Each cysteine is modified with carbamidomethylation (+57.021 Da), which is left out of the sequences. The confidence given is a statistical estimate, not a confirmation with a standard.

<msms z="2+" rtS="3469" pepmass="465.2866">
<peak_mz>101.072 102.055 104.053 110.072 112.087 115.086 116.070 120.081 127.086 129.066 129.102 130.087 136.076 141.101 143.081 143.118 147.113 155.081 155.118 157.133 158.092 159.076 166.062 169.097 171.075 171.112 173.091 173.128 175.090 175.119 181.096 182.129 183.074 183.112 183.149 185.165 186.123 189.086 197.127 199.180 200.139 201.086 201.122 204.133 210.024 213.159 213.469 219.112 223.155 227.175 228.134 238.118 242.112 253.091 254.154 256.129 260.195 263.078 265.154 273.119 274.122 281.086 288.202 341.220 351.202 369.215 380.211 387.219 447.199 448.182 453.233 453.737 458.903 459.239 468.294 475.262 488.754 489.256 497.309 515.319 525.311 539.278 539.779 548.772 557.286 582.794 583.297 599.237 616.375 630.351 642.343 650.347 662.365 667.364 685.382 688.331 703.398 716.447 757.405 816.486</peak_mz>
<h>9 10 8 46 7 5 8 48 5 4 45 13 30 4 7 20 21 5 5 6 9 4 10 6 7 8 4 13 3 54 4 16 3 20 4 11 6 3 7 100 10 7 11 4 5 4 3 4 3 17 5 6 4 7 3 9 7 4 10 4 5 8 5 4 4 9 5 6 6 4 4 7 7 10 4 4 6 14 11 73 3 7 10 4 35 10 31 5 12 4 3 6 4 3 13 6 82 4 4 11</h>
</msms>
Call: LISTPGTLK [0.99]
Monoisotopic mass: 928.5593 Da
Intensity explained: 36%
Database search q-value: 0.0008
Organism: Mus musculus
Precursor neutral mass: 928.559 Da
Fragment matches: 129.102 y1-H2O | 130.087 y1-NH3 | 147.113 y1 | 199.180 a2 | 201.122 y4-NH3^2 | 227.175 b2 | 238.118 internal-TPG-H2O | 256.129 internal-TPG | 260.195 y2 | 369.215 internal-PGTL | 497.309 y5-H2O | 515.319 y5 | 685.382 y7-H2O | 703.398 y7 | 816.486 y8

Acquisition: Source organism: Mus musculus. Sample details: genotype: wild type; material: intestine; extract: integral membrane fraction (carbonate-extracted); time: adult. Proteolysis was carried out with trypsin.